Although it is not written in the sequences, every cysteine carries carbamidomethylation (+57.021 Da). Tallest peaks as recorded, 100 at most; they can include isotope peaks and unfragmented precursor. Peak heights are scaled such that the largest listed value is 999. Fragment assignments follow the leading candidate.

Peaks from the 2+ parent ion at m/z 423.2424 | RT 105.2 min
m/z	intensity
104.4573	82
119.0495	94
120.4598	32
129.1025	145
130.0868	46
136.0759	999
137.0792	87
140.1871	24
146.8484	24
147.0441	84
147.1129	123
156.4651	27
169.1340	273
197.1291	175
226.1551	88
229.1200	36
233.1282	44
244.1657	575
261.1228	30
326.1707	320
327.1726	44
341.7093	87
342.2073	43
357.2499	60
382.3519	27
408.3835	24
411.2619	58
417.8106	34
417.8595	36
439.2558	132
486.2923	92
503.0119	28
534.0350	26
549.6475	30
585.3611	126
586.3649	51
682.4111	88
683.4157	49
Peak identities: 147.1129: y1; 244.1657: y2; 357.2499: y3; 486.2923: y4; 585.3611: y5; 682.4111: y6; 341.7093: y6²⁺; 261.1228: b2; 129.1025: y1-H2O; 130.0868: y1-NH3; 226.1551: y2-H2O; 233.1282: a2; 169.1340: internal PV-CO; 197.1291: internal PV; 229.1200: internal VE; 326.1707: internal PVE; 439.2558: internal PVEL; 136.0759: imm Y; 137.0792: imm Y iso1; 327.1726: internal PVE iso1; 342.2073: y6²⁺ iso1; 586.3649: y5 iso1; 683.4157: y6 iso1
Candidates: {"YPVELPK": 0.99}
Precursor error: +0.9 ppm
Matched intensity: 86%
Cleavages seen: 6 of 6
From protein: Large ribosomal subunit protein uL6 (rplF, Q7WRA8)
Residues: 7-13
Residues whose order the peaks leave open: none

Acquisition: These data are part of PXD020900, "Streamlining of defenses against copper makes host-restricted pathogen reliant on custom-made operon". Taxon: Bordetella bronchiseptica. Sample details: material: cells; medium: Stainer-Scholte medium. For digestion, trypsin was used. Analysis was carried out on Q Exactive.